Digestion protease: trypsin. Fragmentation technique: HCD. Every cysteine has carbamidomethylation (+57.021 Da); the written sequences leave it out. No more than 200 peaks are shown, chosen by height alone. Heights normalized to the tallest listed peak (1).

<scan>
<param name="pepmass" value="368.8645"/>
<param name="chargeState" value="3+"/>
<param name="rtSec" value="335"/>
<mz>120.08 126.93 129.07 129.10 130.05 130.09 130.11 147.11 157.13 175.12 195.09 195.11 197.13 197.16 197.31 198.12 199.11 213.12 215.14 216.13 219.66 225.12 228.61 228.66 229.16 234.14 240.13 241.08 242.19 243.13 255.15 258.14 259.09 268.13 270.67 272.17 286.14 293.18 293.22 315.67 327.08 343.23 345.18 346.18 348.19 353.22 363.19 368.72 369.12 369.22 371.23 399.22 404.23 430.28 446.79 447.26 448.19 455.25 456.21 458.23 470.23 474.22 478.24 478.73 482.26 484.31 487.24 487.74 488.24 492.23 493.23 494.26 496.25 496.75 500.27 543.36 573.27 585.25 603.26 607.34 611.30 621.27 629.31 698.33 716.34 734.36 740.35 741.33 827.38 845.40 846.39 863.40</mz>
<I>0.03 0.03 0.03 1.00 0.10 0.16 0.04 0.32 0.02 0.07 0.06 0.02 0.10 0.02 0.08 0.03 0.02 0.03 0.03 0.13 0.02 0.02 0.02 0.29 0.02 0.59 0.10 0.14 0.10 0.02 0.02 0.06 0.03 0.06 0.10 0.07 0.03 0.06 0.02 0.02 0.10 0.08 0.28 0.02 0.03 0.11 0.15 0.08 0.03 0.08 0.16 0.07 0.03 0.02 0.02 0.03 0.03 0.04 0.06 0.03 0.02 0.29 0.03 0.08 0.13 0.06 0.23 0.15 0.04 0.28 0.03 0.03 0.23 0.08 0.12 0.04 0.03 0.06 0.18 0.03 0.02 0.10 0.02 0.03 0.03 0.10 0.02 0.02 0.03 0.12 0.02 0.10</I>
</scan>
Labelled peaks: 147.11: y1 +K; 234.14: y2 +S; 363.19: y3 +E; 492.23: y4 +E; 621.27: y5 +E; 734.36: y6 +L; 863.40: y7 +E; 496.25: y8²⁺ +K; 242.19: b2 +LK; 371.23: b3 +E; 484.31: b4 +L; 129.10: y1-H2O; 130.09: y1-NH3; 216.13: y2-H2O; 345.18: y3-H2O; 474.22: y4-H2O; 603.26: y5-H2O; 716.34: y6-H2O; 845.40: y7-H2O; 487.24: y8-H2O²⁺; 487.74: y8-NH3²⁺; 353.22: b3-H2O; 343.23: a3; 215.14: EL-CO internal; 225.12: EL-H2O internal; 240.13: KE-H2O internal; 241.08: EE-H2O internal; 243.13: EL internal; 258.14: KE internal; 259.09: EE internal; 500.27: KELE internal; 130.11: y1-H2O M+1; 346.18: y3-H2O M+1; 493.23: y4 M+1; 496.75: y8²⁺ M+1
Putative IDs:
- LKELEEESK, 0.99
Molecular formula: C47H81N11O19
Error: +0.6 ppm
Explained intensity: 68%
Bond coverage: 8 of 8
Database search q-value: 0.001
Precursor neutral mass: 1103.572 Da
Order not fixed by the main ion series: none